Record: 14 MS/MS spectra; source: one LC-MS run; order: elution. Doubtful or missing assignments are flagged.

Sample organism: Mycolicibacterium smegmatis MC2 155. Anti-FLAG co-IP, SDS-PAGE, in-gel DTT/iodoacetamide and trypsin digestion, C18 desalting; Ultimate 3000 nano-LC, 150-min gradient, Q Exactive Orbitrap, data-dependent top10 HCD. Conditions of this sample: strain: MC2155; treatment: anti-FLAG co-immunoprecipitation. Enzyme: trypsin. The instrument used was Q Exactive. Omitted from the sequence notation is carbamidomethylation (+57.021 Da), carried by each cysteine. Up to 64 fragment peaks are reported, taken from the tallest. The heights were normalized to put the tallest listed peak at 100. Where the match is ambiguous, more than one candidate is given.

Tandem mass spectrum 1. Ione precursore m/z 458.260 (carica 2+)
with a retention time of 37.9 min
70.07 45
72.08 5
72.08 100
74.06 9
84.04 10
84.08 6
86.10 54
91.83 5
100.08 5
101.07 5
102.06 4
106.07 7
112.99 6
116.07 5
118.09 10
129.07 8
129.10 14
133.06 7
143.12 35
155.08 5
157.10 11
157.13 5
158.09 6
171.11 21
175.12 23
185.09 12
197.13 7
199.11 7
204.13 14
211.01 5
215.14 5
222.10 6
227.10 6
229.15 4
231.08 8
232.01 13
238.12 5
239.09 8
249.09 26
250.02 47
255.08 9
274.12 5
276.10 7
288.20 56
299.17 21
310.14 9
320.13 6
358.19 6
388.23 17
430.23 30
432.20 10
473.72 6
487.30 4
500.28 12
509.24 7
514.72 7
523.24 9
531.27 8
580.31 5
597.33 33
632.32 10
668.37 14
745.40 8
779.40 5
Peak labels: imm. V 72.08, imm. L/I 86.10, imm. P 70.07, a2 143.12, y4 430.23, b2 171.11, y2 204.13, y1-H2O 129.10, y6 632.32, imm. E-H2O 84.04, imm. T 74.06, y7 745.40, y5 531.27, imm. K-NH3 84.08, imm. E 102.06
Putative peptide: VALTTPEGK [99%]
Probably mixed in: M(+15.99)TAPPDLR, 2+, precursor 458.73. Ions: y1 175.12, b2 249.09, y2 288.20, b3 320.13, y4 500.28, y5 597.33, y6 668.37

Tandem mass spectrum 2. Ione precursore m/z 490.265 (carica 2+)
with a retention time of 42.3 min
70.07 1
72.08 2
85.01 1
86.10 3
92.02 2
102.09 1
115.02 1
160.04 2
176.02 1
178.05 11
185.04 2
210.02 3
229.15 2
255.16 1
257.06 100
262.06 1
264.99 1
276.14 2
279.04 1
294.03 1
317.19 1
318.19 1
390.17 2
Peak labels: imm. L/I 86.10, imm. V 72.08
Putative peptide: VALETYGAR [60%]

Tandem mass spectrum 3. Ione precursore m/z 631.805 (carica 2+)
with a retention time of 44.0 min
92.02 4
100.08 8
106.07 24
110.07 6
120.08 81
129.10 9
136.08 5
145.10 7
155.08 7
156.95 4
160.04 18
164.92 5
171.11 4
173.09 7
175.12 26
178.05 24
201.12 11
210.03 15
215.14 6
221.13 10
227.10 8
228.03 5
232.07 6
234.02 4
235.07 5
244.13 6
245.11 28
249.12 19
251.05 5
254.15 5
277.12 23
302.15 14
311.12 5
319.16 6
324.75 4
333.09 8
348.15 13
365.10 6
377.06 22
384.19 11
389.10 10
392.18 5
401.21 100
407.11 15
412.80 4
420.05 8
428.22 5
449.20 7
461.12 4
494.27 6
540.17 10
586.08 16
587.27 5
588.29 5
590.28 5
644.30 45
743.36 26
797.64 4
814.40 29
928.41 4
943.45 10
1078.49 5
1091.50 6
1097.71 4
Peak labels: y3 401.21, imm. F 120.08, y6 644.30, y8 814.40, y7 743.36, y1 175.12, FE internal 277.12, TF internal 249.12, b3-H2O 302.15, FEA internal 348.15, y3-NH3 384.19, y9 943.45, TF-CO internal 221.13, PE internal 227.10, a2 145.10, b4 449.20, b2 173.09, b2-H2O 155.08, y5 587.27, AV internal 171.11
Putative peptide: ATFEAVGADPER [99%]

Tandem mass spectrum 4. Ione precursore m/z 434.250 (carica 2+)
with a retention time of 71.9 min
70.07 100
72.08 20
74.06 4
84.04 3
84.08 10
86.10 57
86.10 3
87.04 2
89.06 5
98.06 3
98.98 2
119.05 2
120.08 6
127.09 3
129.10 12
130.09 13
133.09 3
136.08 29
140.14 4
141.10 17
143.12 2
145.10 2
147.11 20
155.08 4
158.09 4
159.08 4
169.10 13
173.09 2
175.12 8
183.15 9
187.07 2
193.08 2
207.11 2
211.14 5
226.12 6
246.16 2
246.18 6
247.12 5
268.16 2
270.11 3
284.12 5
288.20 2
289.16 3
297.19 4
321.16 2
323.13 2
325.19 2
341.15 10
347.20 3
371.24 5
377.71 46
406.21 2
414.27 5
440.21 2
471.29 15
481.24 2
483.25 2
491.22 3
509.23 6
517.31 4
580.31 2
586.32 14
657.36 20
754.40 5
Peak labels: imm. P 70.07, imm. L/I 86.10, y8 2+ 377.71, imm. V 72.08, y7 657.36, y1 147.11, PA-CO internal 141.10, y5 471.29, y6 586.32, PA internal 169.10, y1-NH3 130.09, y1-H2O 129.10, PADG internal 341.15, imm. K-NH3 84.08, a2 183.15, PADGPA internal 509.23, y2 246.18, GPA internal 226.12, y4 414.27, PAD internal 284.12, b2 211.14, y8 754.40, AD-CO internal 159.08, GP internal 155.08, GP-CO internal 127.09, DGP internal 270.11, GPAV internal 325.19, PAV internal 268.16, AD internal 187.07
Putative peptide: LPADGPAVK [99%]

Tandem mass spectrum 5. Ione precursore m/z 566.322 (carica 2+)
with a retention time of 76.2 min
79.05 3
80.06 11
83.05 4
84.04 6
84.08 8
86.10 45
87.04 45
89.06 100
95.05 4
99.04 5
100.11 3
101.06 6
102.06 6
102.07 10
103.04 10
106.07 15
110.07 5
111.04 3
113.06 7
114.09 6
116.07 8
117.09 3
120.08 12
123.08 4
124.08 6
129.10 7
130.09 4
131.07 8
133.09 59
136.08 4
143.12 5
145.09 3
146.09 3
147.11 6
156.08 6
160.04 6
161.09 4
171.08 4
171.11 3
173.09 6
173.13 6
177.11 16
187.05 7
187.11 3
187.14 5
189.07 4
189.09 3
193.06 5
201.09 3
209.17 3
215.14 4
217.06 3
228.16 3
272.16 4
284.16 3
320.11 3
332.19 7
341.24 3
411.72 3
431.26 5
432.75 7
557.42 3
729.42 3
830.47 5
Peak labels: imm. L/I 86.10, imm. K-NH3 84.08, y3 332.19, y1-H2O 129.10, y1 147.11, imm. Q-NH3 84.04, y4 431.26, y8 830.47, y1-NH3 130.09, a2 161.09, b2-H2O 171.08, b2 189.09, b3-H2O 284.16, y7 729.42
Putative peptide: STLTNALVGQK [99%]

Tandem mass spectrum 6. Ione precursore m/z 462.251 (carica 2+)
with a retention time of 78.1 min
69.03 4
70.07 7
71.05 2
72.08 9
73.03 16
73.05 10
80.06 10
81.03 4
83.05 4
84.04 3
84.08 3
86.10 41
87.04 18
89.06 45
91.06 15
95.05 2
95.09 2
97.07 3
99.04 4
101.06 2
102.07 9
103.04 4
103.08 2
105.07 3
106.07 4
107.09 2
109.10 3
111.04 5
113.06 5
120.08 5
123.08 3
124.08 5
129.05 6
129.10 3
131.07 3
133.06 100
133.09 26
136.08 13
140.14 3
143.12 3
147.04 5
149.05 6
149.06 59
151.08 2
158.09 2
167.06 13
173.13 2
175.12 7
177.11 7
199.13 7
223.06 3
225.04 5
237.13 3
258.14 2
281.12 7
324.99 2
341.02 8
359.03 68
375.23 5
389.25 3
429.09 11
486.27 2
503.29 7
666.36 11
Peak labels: imm. L/I 86.10, imm. Y 136.08, y5 666.36, y4 503.29, y1 175.12, y3 375.23, imm. Q-NH3 84.04, y1-NH3 158.09, b3 258.14, y4-NH3 486.27
Putative peptide: SGLYQSLR [90%]

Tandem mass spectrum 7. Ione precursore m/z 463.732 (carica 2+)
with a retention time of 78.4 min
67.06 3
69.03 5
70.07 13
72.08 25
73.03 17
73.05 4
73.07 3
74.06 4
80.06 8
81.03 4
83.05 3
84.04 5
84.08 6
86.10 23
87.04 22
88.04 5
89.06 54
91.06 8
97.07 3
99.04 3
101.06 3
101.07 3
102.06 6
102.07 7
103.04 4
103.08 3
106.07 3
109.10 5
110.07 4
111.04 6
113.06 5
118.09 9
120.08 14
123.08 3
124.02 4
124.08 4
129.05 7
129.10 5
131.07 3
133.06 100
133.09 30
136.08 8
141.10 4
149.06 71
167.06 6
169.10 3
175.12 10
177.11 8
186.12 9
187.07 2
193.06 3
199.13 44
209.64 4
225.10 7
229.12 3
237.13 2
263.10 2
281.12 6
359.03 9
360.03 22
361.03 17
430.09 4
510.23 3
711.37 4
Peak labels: imm. V 72.08, imm. L/I 86.10, y1 118.09, b2 225.10, imm. E 102.06, imm. E-H2O 84.04, imm. D 88.04, imm. H 110.07, b5 510.23, y2-H2O 229.12
Putative peptide: SHLGDIGEV [90%]

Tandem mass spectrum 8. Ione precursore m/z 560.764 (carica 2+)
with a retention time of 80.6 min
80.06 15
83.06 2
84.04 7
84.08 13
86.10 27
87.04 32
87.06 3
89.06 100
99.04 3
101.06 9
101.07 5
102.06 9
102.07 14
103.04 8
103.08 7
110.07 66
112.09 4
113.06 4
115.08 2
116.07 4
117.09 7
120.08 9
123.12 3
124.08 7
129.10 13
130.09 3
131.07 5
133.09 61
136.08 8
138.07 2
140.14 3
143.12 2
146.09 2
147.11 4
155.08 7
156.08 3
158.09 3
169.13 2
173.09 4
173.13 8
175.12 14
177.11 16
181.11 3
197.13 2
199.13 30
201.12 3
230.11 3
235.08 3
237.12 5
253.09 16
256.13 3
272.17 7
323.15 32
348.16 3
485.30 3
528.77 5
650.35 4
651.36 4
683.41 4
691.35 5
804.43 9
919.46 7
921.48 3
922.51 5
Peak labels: imm. H 110.07, imm. L/I 86.10, b2 253.09, y1 175.12, imm. F 120.08, y7-CH4SO 804.43, imm. Q-NH3 84.04, y8-CH4SO 919.46, parent-CH4SO 2+ 528.77, imm. Q 101.07, y6-CH4SO 691.35, imm. R-NH3 112.09, b3-H2O 348.16, b2-H2O 235.08, y1-NH3 158.09
Putative peptide: HDLSAM(+15.99)FQR [90%]

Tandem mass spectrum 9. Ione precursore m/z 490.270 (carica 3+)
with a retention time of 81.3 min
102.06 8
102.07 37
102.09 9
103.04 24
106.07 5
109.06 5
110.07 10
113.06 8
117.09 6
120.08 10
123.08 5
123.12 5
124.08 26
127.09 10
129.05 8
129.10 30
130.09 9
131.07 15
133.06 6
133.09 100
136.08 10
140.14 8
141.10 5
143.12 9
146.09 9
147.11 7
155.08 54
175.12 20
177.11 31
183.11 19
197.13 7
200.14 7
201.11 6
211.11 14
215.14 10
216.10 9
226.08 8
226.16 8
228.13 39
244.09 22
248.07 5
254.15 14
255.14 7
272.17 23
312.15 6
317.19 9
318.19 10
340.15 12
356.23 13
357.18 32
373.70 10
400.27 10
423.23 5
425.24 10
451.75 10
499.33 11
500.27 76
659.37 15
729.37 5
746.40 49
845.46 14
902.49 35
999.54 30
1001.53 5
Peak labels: y9 2+ 500.27, PG internal 155.08, y6 746.40, b2 228.13, y8 902.49, b3 357.18, y9 999.54, y2 272.17, NE internal 244.09, y1 175.12, y5 659.37, b2-NH3 211.11, PGV internal 254.15, y7 845.46, b3-NH3 340.15, y4 499.33, PG-CO internal 127.09, y3 400.27, y8 2+ 451.75, y6 2+ 373.70, NE-CO internal 216.10, NE-H2O internal 226.08, imm. E 102.06, KP internal 226.16, y2-NH3 255.14, a2 200.14, y7 2+ 423.23, SC internal 248.07, y6-NH3 729.37
Putative peptide: LNEIPGVSCVKPR [99%]

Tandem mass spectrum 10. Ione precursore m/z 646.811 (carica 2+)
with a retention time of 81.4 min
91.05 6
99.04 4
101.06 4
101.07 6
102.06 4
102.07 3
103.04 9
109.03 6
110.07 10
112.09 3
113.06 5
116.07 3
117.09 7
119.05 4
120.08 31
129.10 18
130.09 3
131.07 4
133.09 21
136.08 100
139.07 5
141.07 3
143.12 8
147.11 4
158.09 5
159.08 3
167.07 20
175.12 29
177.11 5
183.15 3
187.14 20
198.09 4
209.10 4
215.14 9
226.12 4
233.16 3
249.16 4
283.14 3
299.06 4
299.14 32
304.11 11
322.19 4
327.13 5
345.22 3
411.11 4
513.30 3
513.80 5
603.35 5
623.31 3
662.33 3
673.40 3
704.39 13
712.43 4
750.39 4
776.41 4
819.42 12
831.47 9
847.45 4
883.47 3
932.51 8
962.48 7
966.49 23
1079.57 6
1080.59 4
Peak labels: imm. Y 136.08, a2 299.14, imm. F 120.08, y1 175.12, y8 966.49, y6 704.39, y7 819.42, b2 327.13, y1-NH3 158.09, y5 603.35, imm. R-NH3 112.09
Putative peptide: YYFDTTLVDR [99%]

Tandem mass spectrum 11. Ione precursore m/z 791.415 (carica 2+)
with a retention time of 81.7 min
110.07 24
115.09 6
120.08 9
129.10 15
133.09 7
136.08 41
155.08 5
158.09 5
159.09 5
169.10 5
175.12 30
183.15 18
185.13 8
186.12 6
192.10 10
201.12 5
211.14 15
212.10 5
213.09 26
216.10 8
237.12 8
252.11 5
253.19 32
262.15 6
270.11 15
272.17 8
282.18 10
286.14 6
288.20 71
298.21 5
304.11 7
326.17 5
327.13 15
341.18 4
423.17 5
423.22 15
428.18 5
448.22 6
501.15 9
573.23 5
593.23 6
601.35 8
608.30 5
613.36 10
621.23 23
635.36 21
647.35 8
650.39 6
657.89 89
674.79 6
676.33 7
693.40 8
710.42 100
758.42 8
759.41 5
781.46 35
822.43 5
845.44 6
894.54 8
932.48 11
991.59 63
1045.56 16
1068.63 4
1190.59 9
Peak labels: y6 710.42, y2 288.20, y9 991.59, imm. Y 136.08, y7 781.46, y1 175.12, PDPL internal 423.22, GPD internal 270.11, GGPD internal 327.13, PLA internal 282.18, y5 613.36, y8 894.54, y6-NH3 693.40, TGG internal 216.10, a2 237.12, GGP internal 212.10, y1-NH3 158.09, DPL internal 326.17, b6-H2O 573.23
Putative peptide: YTGGPDPLAPPIDLR [99%]

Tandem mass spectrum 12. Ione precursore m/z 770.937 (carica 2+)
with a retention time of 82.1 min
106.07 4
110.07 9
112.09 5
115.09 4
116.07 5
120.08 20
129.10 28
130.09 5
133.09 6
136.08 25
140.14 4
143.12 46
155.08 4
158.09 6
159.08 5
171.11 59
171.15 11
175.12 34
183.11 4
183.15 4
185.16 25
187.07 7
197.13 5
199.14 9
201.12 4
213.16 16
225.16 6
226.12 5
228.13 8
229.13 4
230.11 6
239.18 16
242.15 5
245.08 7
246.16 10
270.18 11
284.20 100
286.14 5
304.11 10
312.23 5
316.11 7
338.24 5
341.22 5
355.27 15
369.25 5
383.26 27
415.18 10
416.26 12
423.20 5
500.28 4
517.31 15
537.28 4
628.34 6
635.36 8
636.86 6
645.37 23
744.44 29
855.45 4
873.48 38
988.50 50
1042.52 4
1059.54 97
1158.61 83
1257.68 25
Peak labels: b3 284.20, y10 1059.54, y11 1158.61, b2 171.11, y9 988.50, a2 143.12, y8 873.48, y1 175.12, y7 744.44, b4 383.26, y12 1257.68, LV-CO internal 185.16, y6 645.37, LV internal 213.16, a4 355.27, y5 517.31, y4 416.26, VVA internal 270.18, VV-CO internal 171.15, VADE internal 415.18, y2 246.16, VV internal 199.14, VQ internal 228.13, DE internal 245.08, ADE internal 316.11, AD internal 187.07, y6-NH3 628.34, QT internal 230.11, y1-NH3 158.09, GIA internal 242.15, TG internal 159.08, LVV internal 312.23, VAD internal 286.14, imm. R-NH3 112.09, y2-NH3 229.13, y10-NH3 1042.52, y5-NH3 500.28
Putative peptide: GILVVADEVQTGIAR [99%]

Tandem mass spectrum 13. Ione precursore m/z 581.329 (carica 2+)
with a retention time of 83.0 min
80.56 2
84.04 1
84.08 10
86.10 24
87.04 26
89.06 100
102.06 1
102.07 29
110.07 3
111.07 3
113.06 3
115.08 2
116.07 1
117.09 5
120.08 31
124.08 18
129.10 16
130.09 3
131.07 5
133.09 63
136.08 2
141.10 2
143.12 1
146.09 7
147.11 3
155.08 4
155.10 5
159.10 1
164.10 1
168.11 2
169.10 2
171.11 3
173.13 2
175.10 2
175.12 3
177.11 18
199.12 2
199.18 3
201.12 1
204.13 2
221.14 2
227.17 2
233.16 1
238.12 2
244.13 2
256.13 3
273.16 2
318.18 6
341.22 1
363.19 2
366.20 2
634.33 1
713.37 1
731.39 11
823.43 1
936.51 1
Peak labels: imm. F 120.08, imm. L/I 86.10, y1-H2O 129.10, y7 731.39, imm. K-NH3 84.08, b3 318.18, y1 147.11, y1-NH3 130.09, b2 171.11, y7 2+ 366.20, y3 363.19, imm. E-H2O 84.04, y6 634.33, imm. E 102.06, a2 143.12
Putative peptide: LGFLPGTLSEK [99%]

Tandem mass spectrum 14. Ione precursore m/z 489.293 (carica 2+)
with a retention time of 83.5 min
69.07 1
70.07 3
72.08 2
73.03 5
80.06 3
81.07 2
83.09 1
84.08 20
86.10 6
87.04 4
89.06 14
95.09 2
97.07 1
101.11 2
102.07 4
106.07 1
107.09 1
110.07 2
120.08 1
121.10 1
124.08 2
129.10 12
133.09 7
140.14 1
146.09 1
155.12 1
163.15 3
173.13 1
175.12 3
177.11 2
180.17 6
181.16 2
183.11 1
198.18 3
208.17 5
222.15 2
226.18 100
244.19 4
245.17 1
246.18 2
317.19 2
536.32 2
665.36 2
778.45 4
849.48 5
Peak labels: imm. K-NH3 84.08, imm. L/I 86.10, y7 849.48, y6 778.45, y1 175.12, y4 536.32, y5 665.36, a1 101.11, imm. F 120.08, b2-NH3 183.11
Putative peptide: KALELTFR [90%]